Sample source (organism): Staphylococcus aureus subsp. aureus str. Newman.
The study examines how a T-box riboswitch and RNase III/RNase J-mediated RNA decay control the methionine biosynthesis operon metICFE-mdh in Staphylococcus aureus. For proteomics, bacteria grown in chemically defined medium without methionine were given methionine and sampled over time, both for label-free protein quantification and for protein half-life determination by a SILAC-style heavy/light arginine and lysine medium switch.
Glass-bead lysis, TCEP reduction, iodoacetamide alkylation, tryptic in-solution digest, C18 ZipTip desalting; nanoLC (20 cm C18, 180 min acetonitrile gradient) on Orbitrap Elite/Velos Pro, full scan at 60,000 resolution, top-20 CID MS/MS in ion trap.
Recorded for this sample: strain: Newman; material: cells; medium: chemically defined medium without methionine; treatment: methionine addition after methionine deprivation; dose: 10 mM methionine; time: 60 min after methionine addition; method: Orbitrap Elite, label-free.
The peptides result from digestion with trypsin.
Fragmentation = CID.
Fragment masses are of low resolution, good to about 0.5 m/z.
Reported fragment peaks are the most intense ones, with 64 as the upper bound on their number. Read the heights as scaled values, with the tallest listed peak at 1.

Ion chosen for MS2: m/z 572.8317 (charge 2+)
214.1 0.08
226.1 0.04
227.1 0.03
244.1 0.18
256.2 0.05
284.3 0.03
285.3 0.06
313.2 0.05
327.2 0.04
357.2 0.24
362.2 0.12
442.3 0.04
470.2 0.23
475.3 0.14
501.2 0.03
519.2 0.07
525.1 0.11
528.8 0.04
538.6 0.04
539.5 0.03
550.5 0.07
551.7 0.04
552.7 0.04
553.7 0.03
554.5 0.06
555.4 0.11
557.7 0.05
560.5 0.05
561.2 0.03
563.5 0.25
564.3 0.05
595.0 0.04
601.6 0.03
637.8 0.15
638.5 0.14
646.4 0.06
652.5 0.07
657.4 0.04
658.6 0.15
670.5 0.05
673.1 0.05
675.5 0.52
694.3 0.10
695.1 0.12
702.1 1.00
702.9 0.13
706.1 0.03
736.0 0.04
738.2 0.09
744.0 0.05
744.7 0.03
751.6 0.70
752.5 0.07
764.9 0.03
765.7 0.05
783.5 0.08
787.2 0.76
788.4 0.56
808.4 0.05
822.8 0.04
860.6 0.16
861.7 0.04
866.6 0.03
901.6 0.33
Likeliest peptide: DQLITVITNK (0.99)
Molecular formula: C50H89N13O17; Theoretical neutral mass: 1143.6499 Da; Precursor mass error: -1.0 ppm; Explained intensity: 24%; Bond coverage: 5 of 9; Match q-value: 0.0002; Precursor neutral mass: 1143.649 Da; Order taken from the database: D1-Q2, T5-V6, T8-K10
Peak annotations: y3 362.2; y4 475.3; y6 675.5; y8 901.6; b2 244.1; b3 357.2; b4 470.2; b7 783.5; y6-H2O 657.4; b2-H2O 226.1; b8-H2O 866.6